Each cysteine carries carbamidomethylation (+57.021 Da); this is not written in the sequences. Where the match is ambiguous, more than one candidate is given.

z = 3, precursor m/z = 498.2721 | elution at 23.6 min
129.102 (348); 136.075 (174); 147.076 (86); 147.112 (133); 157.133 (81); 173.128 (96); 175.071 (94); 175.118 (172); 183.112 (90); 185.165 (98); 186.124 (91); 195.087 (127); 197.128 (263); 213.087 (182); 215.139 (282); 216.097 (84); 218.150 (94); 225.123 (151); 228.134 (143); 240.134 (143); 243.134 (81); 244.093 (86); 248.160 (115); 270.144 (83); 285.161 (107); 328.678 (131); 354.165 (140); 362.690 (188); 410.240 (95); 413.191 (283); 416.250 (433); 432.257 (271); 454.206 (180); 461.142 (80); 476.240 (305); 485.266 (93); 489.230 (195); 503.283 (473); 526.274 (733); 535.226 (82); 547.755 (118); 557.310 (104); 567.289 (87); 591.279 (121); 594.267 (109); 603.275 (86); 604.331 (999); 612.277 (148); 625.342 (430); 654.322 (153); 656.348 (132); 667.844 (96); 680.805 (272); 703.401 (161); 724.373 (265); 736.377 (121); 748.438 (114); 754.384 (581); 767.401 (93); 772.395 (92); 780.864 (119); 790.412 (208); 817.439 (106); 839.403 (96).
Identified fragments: {"y1 +K": 147.112, "y2 +A": 218.150, "y4 +PT": 416.250, "y5 +S": 503.283, "y6 +T": 604.331, "y7 +V": 703.401, "y8 +N": 817.439, "b7": 790.412, "y1-18": 129.102, "y5-18": 485.266, "b2-18": 240.134, "b4-18": 410.240, "b5-18": 557.310, "b7-18": 772.395, "internal PTA": 270.144}
ID: EKGIFTNVTSPTAK
P(correct): 99%
Not ruled out: none
Bonds covered: 7 of 13
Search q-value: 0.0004
Order taken from the database: E1-T6, P11-T12

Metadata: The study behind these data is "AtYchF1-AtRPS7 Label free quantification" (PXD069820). The sample comes from Arabidopsis thaliana. Sample conditions: material: whole seedlings; time: 11 days old. The sample was digested using trypsin. Spectra were acquired by HCD fragmentation; the instrument was Orbitrap Fusion Lumos.